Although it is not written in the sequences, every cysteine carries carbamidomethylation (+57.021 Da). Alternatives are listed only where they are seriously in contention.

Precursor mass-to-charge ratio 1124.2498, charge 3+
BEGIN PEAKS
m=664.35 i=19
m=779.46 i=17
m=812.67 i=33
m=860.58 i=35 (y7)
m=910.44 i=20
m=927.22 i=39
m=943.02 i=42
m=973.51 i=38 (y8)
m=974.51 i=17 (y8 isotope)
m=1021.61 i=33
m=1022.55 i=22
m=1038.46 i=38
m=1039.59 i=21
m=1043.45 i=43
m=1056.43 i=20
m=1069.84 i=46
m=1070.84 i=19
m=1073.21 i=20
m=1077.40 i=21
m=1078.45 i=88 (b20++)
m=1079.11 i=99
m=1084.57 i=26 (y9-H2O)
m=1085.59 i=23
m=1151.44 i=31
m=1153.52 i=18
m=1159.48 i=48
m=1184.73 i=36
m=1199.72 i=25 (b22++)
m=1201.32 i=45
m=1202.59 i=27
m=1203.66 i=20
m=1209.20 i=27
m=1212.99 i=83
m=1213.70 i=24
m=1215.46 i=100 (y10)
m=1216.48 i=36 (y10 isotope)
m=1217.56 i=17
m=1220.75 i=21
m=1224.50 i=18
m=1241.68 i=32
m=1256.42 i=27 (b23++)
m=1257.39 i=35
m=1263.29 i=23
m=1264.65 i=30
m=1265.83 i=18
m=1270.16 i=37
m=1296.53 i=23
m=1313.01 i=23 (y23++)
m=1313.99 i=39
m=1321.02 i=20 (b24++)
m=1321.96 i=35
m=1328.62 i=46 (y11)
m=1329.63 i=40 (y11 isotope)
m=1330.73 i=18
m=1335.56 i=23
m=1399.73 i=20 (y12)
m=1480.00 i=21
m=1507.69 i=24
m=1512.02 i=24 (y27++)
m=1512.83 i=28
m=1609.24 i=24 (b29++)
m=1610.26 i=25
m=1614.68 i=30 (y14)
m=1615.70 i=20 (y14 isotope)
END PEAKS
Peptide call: IVK[+8.0142]PNGEK[+8.0142]PDEFESGISQALLELEM[+15.9949]NSDLK[+8.0142] (confidence 0.90)
PTMs: a heavy SILAC label on K3, a heavy SILAC label on K8, oxidation on M25 and a heavy SILAC label on K30; Monoisotopic mass: 3369.7076 Da; Backbone bonds with an ion: 10 of 29; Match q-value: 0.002; Protein: Small ribosomal subunit protein eS7 (RPS7, P62081); Observed mass: 3369.728 Da

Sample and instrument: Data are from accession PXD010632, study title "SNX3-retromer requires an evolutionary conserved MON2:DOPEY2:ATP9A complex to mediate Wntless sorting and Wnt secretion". The biological material was derived from Homo sapiens. Sample conditions: strain: RPE-1; material: cell lysate; extract: GFP nanotrap immunoprecipitation; silac channels: GFP (light), GFP-SNX3 (medium), GFP-SNX12 (heavy). The peptides result from digestion with trypsin. Setup: LTQ Orbitrap Velos, CID. The fragment scans are low resolution (about ±0.5 m/z).